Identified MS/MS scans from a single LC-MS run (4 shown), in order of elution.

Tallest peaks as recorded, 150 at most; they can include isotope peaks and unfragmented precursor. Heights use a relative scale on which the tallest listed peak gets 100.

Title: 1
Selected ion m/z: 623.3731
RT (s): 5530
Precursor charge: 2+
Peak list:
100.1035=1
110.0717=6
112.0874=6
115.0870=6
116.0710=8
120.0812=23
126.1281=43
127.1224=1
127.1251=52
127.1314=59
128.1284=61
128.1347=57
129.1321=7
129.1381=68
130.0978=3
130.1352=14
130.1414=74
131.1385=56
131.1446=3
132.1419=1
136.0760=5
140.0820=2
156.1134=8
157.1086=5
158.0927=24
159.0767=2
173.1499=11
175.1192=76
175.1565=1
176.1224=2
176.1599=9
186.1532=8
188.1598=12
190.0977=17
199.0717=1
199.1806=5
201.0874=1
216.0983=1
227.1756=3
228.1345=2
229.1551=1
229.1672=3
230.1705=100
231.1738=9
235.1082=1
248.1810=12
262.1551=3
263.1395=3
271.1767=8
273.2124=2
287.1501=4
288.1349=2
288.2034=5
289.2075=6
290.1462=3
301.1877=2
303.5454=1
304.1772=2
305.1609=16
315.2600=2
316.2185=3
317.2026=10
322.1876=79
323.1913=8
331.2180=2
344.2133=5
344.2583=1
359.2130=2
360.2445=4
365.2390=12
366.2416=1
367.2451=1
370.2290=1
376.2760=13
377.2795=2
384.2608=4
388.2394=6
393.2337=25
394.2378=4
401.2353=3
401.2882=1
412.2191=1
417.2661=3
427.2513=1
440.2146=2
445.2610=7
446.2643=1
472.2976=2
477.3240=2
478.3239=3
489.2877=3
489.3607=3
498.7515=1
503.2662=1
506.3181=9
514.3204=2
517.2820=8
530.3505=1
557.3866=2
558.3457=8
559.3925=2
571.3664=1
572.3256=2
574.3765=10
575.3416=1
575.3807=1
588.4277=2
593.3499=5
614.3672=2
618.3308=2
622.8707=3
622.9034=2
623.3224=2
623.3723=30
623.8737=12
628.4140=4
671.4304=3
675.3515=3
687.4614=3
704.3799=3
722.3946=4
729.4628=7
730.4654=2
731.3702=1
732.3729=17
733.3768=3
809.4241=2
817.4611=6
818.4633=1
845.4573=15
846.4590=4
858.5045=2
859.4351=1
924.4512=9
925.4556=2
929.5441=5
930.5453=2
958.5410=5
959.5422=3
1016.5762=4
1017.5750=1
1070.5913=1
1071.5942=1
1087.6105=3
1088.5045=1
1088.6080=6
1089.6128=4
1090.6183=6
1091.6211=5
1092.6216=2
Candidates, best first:
#1 (+229.16)-SAETGGLLLR (confident, 99%)
Monoisotopic mass: 1244.7291 Da; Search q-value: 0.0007; Order not shown by the fragments: none
Matched peaks: y1 175.1192; y2 288.2034; y3 401.2882; y6 628.4140; y7 729.4628; y7^2+ 365.2390; y8 858.5045; y9 929.5441; b1 317.2026; b2 388.2394; b3 517.2820; b4 618.3308; b5 675.3515; b6 732.3729; b7 845.4573; b8 958.5410; y1-H2O 157.1086; y1-NH3 158.0927; y2-NH3 271.1767; y3-NH3 384.2608; b2-H2O 370.2290; a1 289.2075; a2 360.2445; a3 489.2877; a6 704.3799; a7 817.4611; a8 930.5453; parent-H2O^2+ 614.3672; parent^2+ 623.3723; int(TGG) 216.0983; int(GGL) 228.1345; immonium R-NH3 112.0874; whole tag 230.1705; reporter ion 126.1281; reporter ion 127.1224; reporter ion 127.1251; reporter ion 127.1314; reporter ion 128.1284; reporter ion 128.1347; reporter ion 129.1321; reporter ion 129.1381; reporter ion 130.1352; reporter ion 130.1414; reporter ion 131.1385; reporter ion 131.1446; reporter ion isotope 132.1419; y1 isotope 176.1224; whole tag isotope 231.1738; parent^2+ isotope 623.8737; y7 isotope 730.4654; b6 isotope 733.3768; a7 isotope 818.4633; b7 isotope 846.4590; b8 isotope 959.5422
Probably mixed in: (+229.16)-NTIIPTK(+229.16), 2+, precursor 622.90. Ions: y1 376.2760; b2 445.2610; y2 477.3240; b3 558.3457; y3 574.3765; b4 671.4304; y4 687.4614

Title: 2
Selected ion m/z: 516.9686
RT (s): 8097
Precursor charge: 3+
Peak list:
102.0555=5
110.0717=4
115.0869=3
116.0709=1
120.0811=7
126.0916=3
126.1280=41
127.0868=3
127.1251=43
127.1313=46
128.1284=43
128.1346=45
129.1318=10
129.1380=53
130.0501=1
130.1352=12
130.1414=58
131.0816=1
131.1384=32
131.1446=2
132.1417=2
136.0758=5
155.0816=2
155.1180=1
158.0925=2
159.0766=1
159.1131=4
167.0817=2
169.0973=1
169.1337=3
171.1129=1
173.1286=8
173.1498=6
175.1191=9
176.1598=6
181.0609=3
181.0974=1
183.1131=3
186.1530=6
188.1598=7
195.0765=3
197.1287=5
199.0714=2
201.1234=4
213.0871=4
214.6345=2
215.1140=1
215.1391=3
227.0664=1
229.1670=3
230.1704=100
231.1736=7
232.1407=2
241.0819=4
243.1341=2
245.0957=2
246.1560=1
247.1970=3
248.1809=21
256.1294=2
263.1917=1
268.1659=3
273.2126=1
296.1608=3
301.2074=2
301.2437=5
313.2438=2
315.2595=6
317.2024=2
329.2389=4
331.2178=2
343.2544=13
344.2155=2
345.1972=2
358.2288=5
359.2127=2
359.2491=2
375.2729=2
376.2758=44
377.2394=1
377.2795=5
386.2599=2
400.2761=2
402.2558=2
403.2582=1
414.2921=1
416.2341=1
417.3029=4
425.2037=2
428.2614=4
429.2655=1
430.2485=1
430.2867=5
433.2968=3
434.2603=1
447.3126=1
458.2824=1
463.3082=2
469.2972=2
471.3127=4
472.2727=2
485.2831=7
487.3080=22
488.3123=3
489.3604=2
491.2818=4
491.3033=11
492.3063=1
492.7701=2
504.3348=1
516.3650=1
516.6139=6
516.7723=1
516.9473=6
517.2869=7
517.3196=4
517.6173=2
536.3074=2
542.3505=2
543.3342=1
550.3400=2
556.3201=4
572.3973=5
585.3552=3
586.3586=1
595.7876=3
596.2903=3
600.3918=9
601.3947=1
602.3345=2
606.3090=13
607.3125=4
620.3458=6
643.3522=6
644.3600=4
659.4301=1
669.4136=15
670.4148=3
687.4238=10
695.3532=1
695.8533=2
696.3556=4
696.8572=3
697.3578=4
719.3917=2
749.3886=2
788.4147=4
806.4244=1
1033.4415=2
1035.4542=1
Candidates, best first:
#1 (+229.16)-ISGISIEEDK(+229.16) (confident, 99%)
Monoisotopic mass: 1547.8812 Da; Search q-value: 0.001; Order not shown by the fragments: none
Matched peaks: y1 376.2758; y2 491.3033; y2^2+ 246.1560; y3 620.3458; y4 749.3886; b1 343.2544; b2 430.2867; b3 487.3080; b4 600.3918; b5 687.4238; y1-NH3 359.2491; y3-H2O 602.3345; b3-H2O 469.2972; b5-H2O 669.4136; a1 315.2595; a4 572.3973; a5 659.4301; immonium E 102.0555; whole tag 230.1704; reporter ion 126.1280; reporter ion 127.1251; reporter ion 127.1313; reporter ion 128.1284; reporter ion 128.1346; reporter ion 129.1318; reporter ion 129.1380; reporter ion 130.1352; reporter ion 130.1414; reporter ion 131.1384; reporter ion 131.1446; reporter ion isotope 132.1417; whole tag isotope 231.1736; y1 isotope 377.2795; b3 isotope 488.3123; y2 isotope 492.3063; b4 isotope 601.3947; b5-H2O isotope 670.4148
Probably mixed in: (+229.16)-FGGDLSVSAGPVGR, 3+, precursor 516.62. Ions: y1 175.1191; y2 232.1407; y4 428.2614; b2 434.2603; y5 485.2831; b3 491.2818; y6 556.3201; b4 606.3090; y7 643.3522; b5 719.3917; b6 806.4244

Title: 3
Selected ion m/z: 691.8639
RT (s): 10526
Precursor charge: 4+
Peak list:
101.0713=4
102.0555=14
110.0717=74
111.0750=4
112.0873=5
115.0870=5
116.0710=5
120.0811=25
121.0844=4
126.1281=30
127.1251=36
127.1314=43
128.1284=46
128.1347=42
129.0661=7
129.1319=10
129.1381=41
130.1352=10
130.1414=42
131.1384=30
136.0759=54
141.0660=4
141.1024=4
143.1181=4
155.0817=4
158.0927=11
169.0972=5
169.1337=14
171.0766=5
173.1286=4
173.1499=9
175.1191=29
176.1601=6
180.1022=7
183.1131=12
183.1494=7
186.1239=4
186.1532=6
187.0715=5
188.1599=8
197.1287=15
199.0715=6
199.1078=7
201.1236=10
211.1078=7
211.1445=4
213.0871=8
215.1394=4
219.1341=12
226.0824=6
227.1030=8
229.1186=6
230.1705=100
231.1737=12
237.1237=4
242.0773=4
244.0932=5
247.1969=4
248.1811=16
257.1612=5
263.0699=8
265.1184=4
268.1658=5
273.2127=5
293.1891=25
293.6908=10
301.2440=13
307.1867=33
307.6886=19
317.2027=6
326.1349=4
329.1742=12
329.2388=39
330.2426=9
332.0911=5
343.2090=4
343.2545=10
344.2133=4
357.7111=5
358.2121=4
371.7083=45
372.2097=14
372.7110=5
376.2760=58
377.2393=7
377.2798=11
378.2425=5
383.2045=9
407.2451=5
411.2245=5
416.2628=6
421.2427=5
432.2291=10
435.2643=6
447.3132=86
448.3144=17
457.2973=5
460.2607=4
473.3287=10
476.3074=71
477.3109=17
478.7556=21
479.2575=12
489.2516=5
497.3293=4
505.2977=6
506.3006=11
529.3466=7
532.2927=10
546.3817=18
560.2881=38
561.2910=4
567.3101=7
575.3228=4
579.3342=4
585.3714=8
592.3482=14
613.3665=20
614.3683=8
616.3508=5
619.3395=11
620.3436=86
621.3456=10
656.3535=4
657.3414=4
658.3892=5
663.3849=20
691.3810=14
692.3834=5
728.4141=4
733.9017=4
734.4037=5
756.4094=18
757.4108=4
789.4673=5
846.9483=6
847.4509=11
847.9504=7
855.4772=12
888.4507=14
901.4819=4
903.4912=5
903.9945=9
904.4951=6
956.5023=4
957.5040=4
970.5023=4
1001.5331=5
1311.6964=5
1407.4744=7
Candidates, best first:
#1 (+229.16)-SDGAPVVDM(+15.99)SVLM(+15.99)GANVANEVAK(+229.16) (fairly confident, 90%)
Monoisotopic mass: 2763.4189 Da; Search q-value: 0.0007; Order not shown by the fragments: M9-A18, N19-E20
Matched peaks: y1 376.2760; y2 447.3132; y3 546.3817; y5 789.4673; b1 317.2027; b2 432.2291; b3 489.2516; b4 560.2881; b5 657.3414; b6 756.4094; b7 855.4772; b8 970.5023; a4 532.2927; a6 728.4141; immonium E 102.0555; whole tag 230.1705; reporter ion 126.1281; reporter ion 127.1251; reporter ion 127.1314; reporter ion 128.1284; reporter ion 128.1347; reporter ion 129.1319; reporter ion 129.1381; reporter ion 130.1352; reporter ion 130.1414; reporter ion 131.1384; whole tag isotope 231.1737; y1 isotope 377.2798; y2 isotope 448.3144; b4 isotope 561.2910; b6 isotope 757.4108

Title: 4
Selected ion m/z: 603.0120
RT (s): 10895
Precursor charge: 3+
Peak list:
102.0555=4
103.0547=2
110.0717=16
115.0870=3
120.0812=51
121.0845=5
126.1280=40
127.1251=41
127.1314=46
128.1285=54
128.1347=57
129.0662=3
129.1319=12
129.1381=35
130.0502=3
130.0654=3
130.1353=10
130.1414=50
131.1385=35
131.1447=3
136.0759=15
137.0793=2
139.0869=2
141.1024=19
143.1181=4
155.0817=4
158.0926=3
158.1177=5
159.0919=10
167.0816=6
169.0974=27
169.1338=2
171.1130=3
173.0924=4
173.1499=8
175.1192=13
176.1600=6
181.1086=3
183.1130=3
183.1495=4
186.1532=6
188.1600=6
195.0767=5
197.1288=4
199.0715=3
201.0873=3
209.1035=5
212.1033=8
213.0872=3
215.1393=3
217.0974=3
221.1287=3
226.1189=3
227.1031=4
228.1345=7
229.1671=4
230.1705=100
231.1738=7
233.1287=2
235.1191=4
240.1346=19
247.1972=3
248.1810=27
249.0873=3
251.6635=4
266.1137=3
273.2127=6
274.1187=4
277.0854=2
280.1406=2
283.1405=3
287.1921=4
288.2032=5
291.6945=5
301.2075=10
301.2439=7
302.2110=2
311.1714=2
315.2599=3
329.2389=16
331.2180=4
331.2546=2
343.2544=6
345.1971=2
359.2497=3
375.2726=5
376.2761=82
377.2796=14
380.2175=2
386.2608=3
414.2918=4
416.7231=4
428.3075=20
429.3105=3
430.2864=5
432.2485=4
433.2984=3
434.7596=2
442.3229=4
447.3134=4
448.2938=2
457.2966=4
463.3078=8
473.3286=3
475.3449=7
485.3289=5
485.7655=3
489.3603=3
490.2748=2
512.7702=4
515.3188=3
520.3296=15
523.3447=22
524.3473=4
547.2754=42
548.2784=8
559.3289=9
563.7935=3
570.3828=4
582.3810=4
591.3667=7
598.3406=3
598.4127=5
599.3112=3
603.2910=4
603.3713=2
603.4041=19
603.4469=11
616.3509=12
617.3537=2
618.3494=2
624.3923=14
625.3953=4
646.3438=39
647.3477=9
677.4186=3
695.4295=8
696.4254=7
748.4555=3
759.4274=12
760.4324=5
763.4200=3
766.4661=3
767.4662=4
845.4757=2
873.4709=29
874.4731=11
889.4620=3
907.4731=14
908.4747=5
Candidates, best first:
#1 (+229.16)-AMDVLNPAAATFK(+229.16) (confident, 99%)
Monoisotopic mass: 1806.0115 Da; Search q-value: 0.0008; Order not shown by the fragments: P7-A8
Matched peaks: y1 376.2761; y2 523.3447; y3 624.3923; y4 695.4295; y5 766.4661; b1 301.2075; b2 432.2485; b3 547.2754; b4 646.3438; b5 759.4274; b6 873.4709; y1-NH3 359.2497; y4-H2O 677.4186; y5-H2O 748.4555; a1 273.2127; a4 618.3494; a6 845.4757; int(PAA) 240.1346; int(NPA) 283.1405; int(PAAA) 311.1714; immonium F 120.0812; whole tag 230.1705; reporter ion 126.1280; reporter ion 127.1251; reporter ion 127.1314; reporter ion 128.1285; reporter ion 128.1347; reporter ion 129.1319; reporter ion 129.1381; reporter ion 130.1353; reporter ion 130.1414; reporter ion 131.1385; reporter ion 131.1447; immonium F isotope 121.0845; whole tag isotope 231.1738; b1 isotope 302.2110; y1 isotope 377.2796; y2 isotope 524.3473; b3 isotope 548.2784; y3 isotope 625.3953; b4 isotope 647.3477; b5 isotope 760.4324; b6 isotope 874.4731

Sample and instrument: The sample was taken from Emiliania huxleyi. Digestion: trypsin. MS instrument: Q Exactive HF | fragmentation: HCD.